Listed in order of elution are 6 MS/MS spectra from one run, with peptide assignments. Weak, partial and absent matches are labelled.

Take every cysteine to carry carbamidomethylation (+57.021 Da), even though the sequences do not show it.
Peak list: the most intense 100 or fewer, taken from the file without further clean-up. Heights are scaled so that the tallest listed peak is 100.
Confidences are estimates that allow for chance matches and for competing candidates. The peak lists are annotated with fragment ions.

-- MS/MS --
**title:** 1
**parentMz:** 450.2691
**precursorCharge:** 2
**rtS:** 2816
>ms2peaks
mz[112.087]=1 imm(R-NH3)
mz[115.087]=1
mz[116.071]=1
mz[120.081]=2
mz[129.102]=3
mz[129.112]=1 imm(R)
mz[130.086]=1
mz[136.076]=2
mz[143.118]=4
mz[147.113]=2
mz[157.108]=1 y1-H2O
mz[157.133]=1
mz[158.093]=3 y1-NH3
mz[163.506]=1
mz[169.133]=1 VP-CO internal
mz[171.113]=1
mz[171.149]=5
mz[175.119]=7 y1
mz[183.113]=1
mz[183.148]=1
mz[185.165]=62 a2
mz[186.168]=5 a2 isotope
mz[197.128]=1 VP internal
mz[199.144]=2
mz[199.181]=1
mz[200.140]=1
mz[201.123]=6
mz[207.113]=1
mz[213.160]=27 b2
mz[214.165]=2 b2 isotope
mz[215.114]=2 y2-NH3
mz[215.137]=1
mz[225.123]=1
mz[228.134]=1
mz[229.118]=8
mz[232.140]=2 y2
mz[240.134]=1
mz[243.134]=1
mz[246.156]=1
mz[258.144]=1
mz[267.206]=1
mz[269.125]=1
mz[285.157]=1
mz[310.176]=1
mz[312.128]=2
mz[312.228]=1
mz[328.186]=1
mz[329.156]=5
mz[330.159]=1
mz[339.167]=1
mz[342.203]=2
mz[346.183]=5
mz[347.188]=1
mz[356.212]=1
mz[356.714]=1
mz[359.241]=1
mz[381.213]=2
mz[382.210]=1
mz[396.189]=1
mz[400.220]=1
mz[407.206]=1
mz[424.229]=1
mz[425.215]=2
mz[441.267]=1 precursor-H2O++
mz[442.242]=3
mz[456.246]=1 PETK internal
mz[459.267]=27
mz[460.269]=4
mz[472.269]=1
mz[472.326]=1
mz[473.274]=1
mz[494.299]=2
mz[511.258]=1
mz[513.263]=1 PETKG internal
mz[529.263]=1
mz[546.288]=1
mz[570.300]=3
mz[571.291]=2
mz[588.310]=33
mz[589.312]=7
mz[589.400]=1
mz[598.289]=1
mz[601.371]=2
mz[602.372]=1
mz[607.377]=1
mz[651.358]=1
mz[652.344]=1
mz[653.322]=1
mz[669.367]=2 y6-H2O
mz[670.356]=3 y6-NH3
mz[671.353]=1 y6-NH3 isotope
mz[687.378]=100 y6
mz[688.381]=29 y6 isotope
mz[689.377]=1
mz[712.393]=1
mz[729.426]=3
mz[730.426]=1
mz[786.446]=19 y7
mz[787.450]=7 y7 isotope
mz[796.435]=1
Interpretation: IVPETKGR
Certainty: 50%

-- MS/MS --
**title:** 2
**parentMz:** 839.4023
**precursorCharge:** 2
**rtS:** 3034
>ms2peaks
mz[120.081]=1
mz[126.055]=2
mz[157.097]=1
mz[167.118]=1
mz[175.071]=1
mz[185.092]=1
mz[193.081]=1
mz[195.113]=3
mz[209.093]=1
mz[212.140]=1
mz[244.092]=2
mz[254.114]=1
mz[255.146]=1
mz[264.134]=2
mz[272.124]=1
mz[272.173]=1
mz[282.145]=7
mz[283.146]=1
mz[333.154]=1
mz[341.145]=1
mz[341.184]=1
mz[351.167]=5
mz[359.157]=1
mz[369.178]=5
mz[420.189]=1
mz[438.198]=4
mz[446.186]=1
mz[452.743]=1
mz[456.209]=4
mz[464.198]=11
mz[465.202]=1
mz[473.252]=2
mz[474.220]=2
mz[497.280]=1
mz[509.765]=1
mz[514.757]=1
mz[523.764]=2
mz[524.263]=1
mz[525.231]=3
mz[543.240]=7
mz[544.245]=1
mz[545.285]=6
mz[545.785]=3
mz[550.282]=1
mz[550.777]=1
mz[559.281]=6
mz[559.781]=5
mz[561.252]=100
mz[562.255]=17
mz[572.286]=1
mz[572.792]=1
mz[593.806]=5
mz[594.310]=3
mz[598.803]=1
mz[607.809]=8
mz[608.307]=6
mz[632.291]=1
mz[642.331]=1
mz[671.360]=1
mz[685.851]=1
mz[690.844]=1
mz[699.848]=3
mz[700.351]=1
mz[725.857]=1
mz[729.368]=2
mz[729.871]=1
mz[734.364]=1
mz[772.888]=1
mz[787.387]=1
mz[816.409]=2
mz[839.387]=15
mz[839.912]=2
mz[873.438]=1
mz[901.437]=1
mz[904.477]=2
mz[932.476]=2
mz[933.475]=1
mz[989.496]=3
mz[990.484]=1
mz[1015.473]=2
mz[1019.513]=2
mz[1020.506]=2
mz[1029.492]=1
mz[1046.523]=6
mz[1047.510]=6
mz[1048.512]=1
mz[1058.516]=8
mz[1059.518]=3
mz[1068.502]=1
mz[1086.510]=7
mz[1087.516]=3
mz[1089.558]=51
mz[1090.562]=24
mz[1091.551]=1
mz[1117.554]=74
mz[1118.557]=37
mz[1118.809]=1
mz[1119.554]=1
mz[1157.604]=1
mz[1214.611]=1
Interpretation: unidentified

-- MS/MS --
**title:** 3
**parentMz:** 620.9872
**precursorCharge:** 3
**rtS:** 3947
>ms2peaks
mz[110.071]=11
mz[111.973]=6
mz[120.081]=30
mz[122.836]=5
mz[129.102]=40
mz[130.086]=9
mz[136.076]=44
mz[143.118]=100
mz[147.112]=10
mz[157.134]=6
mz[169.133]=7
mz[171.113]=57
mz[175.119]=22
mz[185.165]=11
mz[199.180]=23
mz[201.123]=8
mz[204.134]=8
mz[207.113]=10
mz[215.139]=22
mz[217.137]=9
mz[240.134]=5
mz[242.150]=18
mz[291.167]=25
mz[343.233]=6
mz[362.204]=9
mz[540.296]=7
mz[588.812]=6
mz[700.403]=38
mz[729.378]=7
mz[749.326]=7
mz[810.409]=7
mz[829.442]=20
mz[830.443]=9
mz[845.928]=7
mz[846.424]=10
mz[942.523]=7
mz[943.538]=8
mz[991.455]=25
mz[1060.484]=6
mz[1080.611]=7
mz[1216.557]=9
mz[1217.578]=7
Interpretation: none found

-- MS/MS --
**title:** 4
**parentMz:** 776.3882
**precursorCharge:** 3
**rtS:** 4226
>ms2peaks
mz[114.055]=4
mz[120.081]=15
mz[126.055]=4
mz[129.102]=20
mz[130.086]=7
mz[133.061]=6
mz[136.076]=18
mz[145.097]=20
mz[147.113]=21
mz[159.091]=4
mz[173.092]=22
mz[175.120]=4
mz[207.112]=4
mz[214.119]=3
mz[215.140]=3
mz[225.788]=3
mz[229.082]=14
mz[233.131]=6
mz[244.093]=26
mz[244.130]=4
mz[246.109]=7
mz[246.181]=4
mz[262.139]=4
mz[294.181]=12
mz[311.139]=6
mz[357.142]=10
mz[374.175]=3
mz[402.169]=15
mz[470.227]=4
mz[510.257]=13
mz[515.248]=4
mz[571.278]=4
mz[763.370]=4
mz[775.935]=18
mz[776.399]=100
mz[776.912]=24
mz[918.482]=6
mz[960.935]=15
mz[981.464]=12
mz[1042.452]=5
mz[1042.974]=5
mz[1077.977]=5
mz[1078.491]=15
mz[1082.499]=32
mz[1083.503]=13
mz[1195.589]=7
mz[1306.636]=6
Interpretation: unassigned

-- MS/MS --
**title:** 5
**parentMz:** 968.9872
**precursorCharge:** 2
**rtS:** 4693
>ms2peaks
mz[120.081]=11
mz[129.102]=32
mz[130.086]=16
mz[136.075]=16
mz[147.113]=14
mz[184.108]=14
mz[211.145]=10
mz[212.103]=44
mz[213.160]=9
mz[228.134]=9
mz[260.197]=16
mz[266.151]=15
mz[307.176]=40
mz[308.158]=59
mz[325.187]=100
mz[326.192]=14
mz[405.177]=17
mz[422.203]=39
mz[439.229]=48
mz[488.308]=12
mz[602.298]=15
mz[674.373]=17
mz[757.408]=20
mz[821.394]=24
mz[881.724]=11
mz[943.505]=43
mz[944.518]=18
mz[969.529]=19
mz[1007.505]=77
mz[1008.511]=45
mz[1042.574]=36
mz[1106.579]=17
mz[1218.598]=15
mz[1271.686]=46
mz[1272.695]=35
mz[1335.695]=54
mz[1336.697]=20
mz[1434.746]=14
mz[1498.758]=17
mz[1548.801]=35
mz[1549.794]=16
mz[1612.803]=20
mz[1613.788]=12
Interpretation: not identified

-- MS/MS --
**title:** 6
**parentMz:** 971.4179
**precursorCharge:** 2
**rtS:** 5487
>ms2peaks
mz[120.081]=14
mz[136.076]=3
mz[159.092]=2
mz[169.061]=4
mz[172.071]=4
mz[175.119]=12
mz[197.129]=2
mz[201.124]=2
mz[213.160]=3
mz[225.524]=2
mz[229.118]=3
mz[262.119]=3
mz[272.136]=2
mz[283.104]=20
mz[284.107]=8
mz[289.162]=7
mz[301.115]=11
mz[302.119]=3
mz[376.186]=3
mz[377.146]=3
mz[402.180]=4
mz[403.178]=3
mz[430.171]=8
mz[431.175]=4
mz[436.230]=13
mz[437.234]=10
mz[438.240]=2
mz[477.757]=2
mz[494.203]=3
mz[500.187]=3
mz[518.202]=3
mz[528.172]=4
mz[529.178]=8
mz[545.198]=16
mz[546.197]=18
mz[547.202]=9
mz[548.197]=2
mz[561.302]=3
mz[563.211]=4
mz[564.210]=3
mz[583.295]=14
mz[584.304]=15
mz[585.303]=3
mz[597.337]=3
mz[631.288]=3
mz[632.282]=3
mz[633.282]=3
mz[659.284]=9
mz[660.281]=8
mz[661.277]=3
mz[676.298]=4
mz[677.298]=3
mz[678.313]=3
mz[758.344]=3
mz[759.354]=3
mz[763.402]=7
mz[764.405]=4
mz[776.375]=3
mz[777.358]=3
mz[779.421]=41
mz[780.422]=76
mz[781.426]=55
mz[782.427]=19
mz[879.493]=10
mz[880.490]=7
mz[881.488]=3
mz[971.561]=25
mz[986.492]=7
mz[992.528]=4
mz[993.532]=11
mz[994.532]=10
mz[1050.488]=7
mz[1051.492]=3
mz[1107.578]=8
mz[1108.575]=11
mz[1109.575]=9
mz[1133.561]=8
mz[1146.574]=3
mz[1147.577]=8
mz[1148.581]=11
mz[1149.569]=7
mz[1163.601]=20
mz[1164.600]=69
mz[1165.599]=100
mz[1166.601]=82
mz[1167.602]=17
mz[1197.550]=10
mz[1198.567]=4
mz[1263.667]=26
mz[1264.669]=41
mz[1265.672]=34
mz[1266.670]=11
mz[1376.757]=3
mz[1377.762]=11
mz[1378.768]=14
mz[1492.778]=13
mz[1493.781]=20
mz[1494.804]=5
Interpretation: unknown

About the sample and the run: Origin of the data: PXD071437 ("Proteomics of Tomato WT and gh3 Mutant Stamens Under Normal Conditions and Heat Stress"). Sampled organism(s): Solanum lycopersicum. Proteomes of tomato Micro-Tom wild type and gh3 mutant stamens are compared. Stamens from 10 mm buds were sampled under normal conditions and after 5 days of heat stress. The design tests genotype and heat effects. Digestion enzyme: trypsin. The mass spectrometer used for acquisition was Q Exactive.